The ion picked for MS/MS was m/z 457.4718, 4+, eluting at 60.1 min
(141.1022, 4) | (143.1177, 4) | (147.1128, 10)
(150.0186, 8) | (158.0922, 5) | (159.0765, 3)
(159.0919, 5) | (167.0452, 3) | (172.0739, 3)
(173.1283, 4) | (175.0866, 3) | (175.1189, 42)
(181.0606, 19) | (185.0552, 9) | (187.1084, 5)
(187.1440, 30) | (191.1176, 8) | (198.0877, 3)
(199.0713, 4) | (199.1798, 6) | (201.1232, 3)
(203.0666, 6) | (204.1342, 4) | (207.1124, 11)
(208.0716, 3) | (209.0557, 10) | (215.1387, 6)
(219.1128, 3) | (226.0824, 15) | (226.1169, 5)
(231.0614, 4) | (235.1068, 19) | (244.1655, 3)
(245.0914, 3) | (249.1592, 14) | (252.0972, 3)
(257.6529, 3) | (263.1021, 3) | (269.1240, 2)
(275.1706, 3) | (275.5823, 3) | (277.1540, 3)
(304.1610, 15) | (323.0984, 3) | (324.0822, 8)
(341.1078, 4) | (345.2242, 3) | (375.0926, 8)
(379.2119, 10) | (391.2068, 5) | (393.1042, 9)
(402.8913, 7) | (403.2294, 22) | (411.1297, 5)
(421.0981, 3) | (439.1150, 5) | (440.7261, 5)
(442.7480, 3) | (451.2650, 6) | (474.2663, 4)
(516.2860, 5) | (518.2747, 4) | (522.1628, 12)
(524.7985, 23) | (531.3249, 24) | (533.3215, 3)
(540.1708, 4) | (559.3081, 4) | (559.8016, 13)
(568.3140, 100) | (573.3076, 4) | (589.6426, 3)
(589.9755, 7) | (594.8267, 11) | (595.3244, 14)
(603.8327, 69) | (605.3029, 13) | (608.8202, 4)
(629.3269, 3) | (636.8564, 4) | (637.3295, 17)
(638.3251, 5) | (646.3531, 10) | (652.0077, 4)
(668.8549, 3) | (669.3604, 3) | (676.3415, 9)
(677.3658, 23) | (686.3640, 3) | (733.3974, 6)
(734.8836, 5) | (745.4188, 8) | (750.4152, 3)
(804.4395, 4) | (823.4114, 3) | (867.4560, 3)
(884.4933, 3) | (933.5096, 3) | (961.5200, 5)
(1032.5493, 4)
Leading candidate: ENDDFASFRVDKVER (very strong)
PTMs: none | Molecular formula: C78H119N23O28 | Theoretical neutral mass: 1825.8595 Da | Backbone bonds with an ion: 12 of 14 | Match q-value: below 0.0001 | Observed mass: 1825.858 Da | Order not fixed by the main ion series: E1-D3
Ion assignments:
158.0922,y1-NH3+
159.0765,int(AS)
175.1189,y1+
191.1176,int(FA-CO)
203.0666,int(DD-CO)
207.1124,int(SF-CO)
219.1128,int(FA)
226.0824,b2-H2O+
231.0614,int(DD)
235.1068,int(SF)
257.6529,y4-NH3++
263.1021,int(DF)
304.1610,y2+
341.1078,b3-H2O+
379.2119,y9+++
391.2068,int(SFR)
402.8913,y10+++
403.2294,y3+
442.7480,y7-NH3++
451.2650,y7++
516.2860,y8-NH3++
518.2747,int(FRVD)
524.7985,y8++
531.3249,y4+
559.3081,y9-H2O++
559.8016,y9-NH3++
568.3140,y9++
594.8267,y10-H2O++
595.3244,y10-NH3++
603.8327,y10++
629.3269,y5-NH3+
646.3531,y5+
668.8549,y11-NH3++
669.3604,y11-NH3++ isotope
677.3658,y11++
734.8836,y12++
745.4188,y6+
884.4933,y7-NH3+

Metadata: Sample: Equus caballus. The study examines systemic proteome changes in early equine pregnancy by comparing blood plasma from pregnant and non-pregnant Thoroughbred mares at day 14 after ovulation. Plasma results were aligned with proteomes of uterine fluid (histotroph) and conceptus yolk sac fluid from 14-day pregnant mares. The proteins were cleaved with trypsin. Ions fragmented via HCD.